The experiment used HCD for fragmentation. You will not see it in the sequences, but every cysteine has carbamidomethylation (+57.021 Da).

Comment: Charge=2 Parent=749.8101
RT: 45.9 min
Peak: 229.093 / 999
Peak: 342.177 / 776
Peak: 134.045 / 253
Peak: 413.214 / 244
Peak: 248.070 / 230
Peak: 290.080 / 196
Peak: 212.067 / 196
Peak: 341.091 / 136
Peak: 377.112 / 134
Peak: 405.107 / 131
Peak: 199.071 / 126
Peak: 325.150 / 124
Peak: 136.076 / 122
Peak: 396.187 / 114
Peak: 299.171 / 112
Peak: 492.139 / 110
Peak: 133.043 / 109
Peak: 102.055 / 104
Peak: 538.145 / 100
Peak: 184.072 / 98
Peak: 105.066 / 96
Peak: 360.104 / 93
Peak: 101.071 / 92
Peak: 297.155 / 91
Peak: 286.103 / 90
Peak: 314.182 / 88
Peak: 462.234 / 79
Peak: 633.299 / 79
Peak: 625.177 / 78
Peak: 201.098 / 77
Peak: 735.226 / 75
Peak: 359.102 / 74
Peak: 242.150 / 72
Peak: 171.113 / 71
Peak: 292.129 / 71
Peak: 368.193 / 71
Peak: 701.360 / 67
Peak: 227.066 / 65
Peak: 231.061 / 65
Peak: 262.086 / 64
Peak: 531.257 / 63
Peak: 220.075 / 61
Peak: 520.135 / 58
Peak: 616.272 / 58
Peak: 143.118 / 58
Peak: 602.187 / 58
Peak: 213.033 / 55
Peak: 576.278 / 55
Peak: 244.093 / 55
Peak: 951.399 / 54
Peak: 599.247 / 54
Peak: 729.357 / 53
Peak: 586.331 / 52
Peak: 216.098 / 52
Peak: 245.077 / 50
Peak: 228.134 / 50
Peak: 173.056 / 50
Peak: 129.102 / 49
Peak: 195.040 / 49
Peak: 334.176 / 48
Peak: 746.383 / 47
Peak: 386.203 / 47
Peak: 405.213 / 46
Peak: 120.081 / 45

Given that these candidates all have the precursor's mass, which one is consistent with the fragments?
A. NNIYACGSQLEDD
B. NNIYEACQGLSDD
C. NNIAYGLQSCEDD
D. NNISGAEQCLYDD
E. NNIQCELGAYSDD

Which one? C, NNIAYGLQSCEDD. b and y ions with a match: 4 for A, 3 for B, 9 for C, 3 for D and 3 for E.

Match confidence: high
What each peak is:
* 229.093 = b2
* 342.177 = b3
* 134.045 = y1
* 413.214 = b4
* 248.070 = int SC
* 290.080 = int CE
* 212.067 = b2-17
* 377.112 = int SCE
* 405.107 = int CED
* 325.150 = b3-17
* 136.076 = Y immonium
* 396.187 = b4-17
* 299.171 = int NIA
* 492.139 = int SCED
* 133.043 = C(cam) immonium
* 102.055 = E immonium
* 538.145 = y4
* 360.104 = y3-18
* 101.071 = Q immonium
* 314.182 = a3
* 462.234 = int NIAY
* 633.299 = b6
* 625.177 = y5
* 201.098 = a2
* 735.226 = y6-18
* 359.102 = int SCE-18
* 242.150 = int LQ
* 171.113 = int GL
* 292.129 = int AYG
* 227.066 = int ED-18
* 231.061 = y2-18
* 262.086 = int CE-28
* 220.075 = int SC-28
* 520.135 = y4-18
* 616.272 = b6-17
* 143.118 = int GL-28
* 576.278 = b5
* 729.357 = b7-17
* 216.098 = int QS
* 245.077 = int ED
* 228.134 = int NI
* 334.176 = int YGL
* 746.383 = b7
* 386.203 = int GLQS
* 405.213 = int IAYG